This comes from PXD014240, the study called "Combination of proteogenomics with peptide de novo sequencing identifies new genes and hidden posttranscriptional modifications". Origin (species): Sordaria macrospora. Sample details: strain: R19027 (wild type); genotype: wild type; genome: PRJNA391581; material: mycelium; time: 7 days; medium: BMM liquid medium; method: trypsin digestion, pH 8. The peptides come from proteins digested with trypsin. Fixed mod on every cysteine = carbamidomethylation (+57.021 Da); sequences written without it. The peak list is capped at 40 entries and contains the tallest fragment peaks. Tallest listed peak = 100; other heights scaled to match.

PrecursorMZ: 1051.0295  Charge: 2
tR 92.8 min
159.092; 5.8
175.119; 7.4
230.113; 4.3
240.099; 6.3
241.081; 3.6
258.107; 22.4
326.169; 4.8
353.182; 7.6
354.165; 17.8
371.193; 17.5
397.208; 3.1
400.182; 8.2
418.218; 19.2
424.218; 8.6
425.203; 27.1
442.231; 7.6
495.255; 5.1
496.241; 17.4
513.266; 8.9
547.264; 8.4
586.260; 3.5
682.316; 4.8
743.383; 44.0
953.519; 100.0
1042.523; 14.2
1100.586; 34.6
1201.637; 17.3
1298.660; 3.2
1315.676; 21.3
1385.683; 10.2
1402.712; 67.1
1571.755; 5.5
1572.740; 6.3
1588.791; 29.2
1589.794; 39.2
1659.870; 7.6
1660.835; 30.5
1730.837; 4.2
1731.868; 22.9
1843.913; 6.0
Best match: QEIAAWSNTFPLPVEGWR - 0.99
Mods: none
Chemical formula: C98H141N25O27
Theoretical neutral mass: 2100.0429 Da
Intensity explained: 86%
Measured neutral mass: 2100.044 Da
Stretches of unproven order: Q1-E2, P11-L12, P13-V14, G16-W17
Annotation:
159.092; 5.8 Imm-W
175.119; 7.4 y1+
230.113; 4.3 a2+
240.099; 6.3 b2-H2O+
241.081; 3.6 b2-NH3+
258.107; 22.4 b2+
326.169; 4.8 PVE internal
353.182; 7.6 b3-H2O+
354.165; 17.8 b3-NH3+
371.193; 17.5 b3+
397.208; 3.1 n/a
400.182; 8.2 n/a
418.218; 19.2 y3+
424.218; 8.6 b4-H2O+
425.203; 27.1 b4-NH3+
442.231; 7.6 b4+
495.255; 5.1 b5-H2O+
496.241; 17.4 b5-NH3+
513.266; 8.9 b5+
547.264; 8.4 y4+
586.260; 3.5 n/a
682.316; 4.8 b6-NH3+
743.383; 44.0 y6+
953.519; 100.0 y8+
1042.523; 14.2 precursor-NH3++
1100.586; 34.6 y9+
1201.637; 17.3 y10+
1298.660; 3.2 y11-NH3+
1315.676; 21.3 y11+
1385.683; 10.2 y12-NH3+
1402.712; 67.1 y12+
1571.755; 5.5 y13-NH3+
1572.740; 6.3 n/a
1588.791; 29.2 y13+
1589.794; 39.2 y13+ iso1
1659.870; 7.6 n/a
1660.835; 30.5 n/a
1730.837; 4.2 n/a
1731.868; 22.9 n/a
1843.913; 6.0 n/a